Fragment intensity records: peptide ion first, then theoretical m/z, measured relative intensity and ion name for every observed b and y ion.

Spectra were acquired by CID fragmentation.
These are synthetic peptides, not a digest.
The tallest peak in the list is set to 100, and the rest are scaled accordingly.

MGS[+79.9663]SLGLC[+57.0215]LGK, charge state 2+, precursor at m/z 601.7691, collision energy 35
[189.069, 3] [b2]
[204.134, 11] [y2]
[317.218, 14] [y3]
[356.068, 7] [b3]
[380.723, 3] [y7++]
[424.239, 1] [y8++]
[477.249, 62] [y4]
[507.738, 8] [y9++]
[536.249, 2] [y10++]
[556.184, 6] [b5]
[590.333, 16] [y5]
[613.205, 1] [b6]
[647.354, 100] [y6]
[726.289, 3] [b7]
[760.439, 16] [y7]
[847.471, 15] [y8]
[886.320, 1] [b8]
[999.404, 2] [b9]
[1014.469, 6] [y9]
[1071.490, 13] [y10]

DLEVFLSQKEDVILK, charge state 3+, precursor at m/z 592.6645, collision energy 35
[229.118, 10] [b2]
[358.161, 9] [b3]
[422.761, 1] [y7++]
[457.229, 6] [b4]
[472.349, 3] [y4]
[486.790, 1] [y8++]
[530.306, 7] [y9++]
[530.787, 9] [b9++]
[586.848, 16] [y10++]
[587.376, 6] [y5]
[604.298, 3] [b5]
[652.822, 2] [b11++]
[660.382, 32] [y11++]
[702.356, 2] [b12++]
[709.916, 46] [y12++]
[716.419, 2] [y6]
[717.382, 5] [b6]
[758.898, 3] [b13++]
[774.438, 100] [y13++]
[804.414, 1] [b7]
[815.440, 4] [b14++]
[830.980, 1] [y14++]

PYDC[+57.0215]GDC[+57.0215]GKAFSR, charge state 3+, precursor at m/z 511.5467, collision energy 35
[261.123, 10] [b2]
[262.151, 2] [y2]
[333.190, 2] [y6++]
[376.150, 10] [b3]
[409.219, 5] [y3]
[413.205, 40] [y7++]
[470.719, 1] [y8++]
[480.257, 12] [y4]
[499.230, 13] [y9++]
[536.181, 2] [b4]
[579.245, 45] [y10++]
[608.352, 2] [y5]
[636.758, 100] [y11++]
[665.373, 4] [y6]
[708.229, 17] [b6]
[718.290, 51] [y12++]
[825.404, 4] [y7]
[925.281, 1] [b8]
[997.452, 2] [y9]

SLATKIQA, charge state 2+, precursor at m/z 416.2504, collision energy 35
[201.123, 69] [b2]
[218.114, 4] [y2]
[272.160, 10] [b3]
[316.192, 3] [y6++]
[331.198, 5] [y3]
[371.727, 61] [b7++]
[372.734, 17] [y7++]
[373.208, 8] [b4]
[459.293, 3] [y4]
[501.303, 2] [b5]
[560.340, 19] [y5]
[614.387, 13] [b6]
[631.377, 100] [y6]
[742.446, 10] [b7]

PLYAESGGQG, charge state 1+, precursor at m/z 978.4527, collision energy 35
[374.207, 4] [b3]
[405.173, 2] [y5]
[445.245, 6] [b4]
[534.215, 4] [y6]
[574.287, 27] [b5]
[605.253, 9] [y7]
[661.319, 16] [b6]
[718.341, 10] [b7]
[768.316, 15] [y8]
[775.362, 14] [b8]
[881.400, 1] [y9]
[903.421, 100] [b9]